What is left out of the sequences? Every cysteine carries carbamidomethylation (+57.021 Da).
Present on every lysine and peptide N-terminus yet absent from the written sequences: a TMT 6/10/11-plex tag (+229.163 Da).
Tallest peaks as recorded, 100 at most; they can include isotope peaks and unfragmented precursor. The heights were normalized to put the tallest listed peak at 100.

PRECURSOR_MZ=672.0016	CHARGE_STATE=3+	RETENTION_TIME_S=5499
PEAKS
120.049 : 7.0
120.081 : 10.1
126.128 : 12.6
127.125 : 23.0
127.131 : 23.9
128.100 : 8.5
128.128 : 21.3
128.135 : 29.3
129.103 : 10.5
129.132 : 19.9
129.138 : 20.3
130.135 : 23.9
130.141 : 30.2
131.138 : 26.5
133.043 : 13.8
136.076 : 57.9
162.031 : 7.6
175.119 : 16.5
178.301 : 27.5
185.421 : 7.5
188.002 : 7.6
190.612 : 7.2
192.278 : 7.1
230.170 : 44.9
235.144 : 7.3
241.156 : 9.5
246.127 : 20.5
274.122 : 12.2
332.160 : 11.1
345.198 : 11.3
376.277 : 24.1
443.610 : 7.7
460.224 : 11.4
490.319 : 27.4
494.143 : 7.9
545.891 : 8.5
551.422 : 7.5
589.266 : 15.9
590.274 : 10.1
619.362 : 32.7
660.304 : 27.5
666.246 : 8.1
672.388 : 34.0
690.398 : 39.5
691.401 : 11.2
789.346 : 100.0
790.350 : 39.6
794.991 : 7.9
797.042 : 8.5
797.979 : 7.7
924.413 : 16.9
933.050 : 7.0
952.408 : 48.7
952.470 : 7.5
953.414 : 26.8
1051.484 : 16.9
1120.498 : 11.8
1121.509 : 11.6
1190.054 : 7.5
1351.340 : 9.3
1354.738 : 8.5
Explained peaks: 376.277 (y1 +K), 490.319 (y2 +N), 619.362 (y3 +E), 690.398 (y4 +A), 345.198 (b1 +N(deam)), 460.224 (b2 +D), 589.266 (b3 +E), 660.304 (b4 +A), 789.346 (b5 +E), 952.408 (b6 +Y), 1051.484 (b7 +V), 672.388 (y4-H2O), 924.413 (a6), 246.127 (internal-CI-CO), 274.122 (internal-CI), 133.043 (immonium C(cam)), 136.076 (immonium Y), 230.170 (whole tag), 126.128 (reporter ion), 127.125 (reporter ion), 127.131 (reporter ion), 128.128 (reporter ion), 128.135 (reporter ion), 129.132 (reporter ion), 129.138 (reporter ion), 130.135 (reporter ion), 130.141 (reporter ion), 131.138 (reporter ion), 590.274 (b3 iso1), 691.401 (y4 iso1), 790.350 (b5 iso1), 953.414 (b6 iso1)
What it could be:
1. N(deam)DEAEYVCIAENK: confident
Modifications: deamidation on N1; Calculated monoisotopic mass: 2012.9767 Da; Error: +3.1 ppm; Explained intensity: 76%; Bonds covered: 11 of 12; Source protein: Neural cell adhesion molecule 1 (Ncam1, P13595); Species: Mus musculus

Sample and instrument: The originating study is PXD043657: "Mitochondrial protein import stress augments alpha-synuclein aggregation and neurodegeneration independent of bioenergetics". Source organism: Mus musculus. Recorded for this sample: material: spinal cord, Triton X-100 insoluble fraction; extract: 0.5% Triton X-100 insoluble fraction. Peptides were generated by digestion with trypsin. The experiment used Orbitrap Fusion Lumos as its mass spectrometer.